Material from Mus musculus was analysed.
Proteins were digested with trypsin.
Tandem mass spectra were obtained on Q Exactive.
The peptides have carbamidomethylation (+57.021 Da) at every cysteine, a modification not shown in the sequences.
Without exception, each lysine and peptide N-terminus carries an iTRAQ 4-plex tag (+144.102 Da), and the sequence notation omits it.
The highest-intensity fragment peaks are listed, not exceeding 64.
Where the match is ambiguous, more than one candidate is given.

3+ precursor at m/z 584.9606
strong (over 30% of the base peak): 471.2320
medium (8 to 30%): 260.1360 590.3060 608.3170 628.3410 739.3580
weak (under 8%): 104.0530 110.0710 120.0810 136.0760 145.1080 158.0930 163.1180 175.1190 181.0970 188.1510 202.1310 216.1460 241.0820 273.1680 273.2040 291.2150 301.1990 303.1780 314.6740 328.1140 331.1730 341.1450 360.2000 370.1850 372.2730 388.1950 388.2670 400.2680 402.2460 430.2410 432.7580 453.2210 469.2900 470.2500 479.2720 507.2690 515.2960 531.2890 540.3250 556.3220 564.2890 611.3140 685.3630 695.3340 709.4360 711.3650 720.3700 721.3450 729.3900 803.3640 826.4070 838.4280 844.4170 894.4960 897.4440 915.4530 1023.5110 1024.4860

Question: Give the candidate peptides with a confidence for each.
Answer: QSFTMVADTPENLR
ID confidence: almost certain
Alternative assignments: n/a

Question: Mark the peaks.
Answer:
| m/z | ion |
|---|---|
| 175.1190 | y1+ |
| 402.2460 | y3+ |
| 531.2890 | y4+ |
| 628.3410 | y5+ |
| 314.6740 | y5++ |
| 729.3900 | y6+ |
| 844.4170 | y7+ |
| 915.4530 | y8+ |
| 273.1680 | b1+ |
| 360.2000 | b2+ |
| 507.2690 | b3+ |
| 608.3170 | b4+ |
| 739.3580 | b5+ |
| 838.4280 | b6+ |
| 1024.4860 | b8+ |
| 158.0930 | y1-NH3+ |
| 611.3140 | y5-NH3+ |
| 826.4070 | y7-H2O+ |
| 897.4440 | y8-H2O+ |
| 590.3060 | b4-H2O+ |
| 721.3450 | b5-H2O+ |
| 479.2720 | a3+ |
| 711.3650 | a5+ |
| 341.1450 | int. PEN |
| 104.0530 | imm M |
| 120.0810 | imm F |
| 145.1080 | tag ion |

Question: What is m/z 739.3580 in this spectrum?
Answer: Ion: b5+. m/z: 739.3580. Corresponds to the first 5 residues (QSFTM), charge 1+.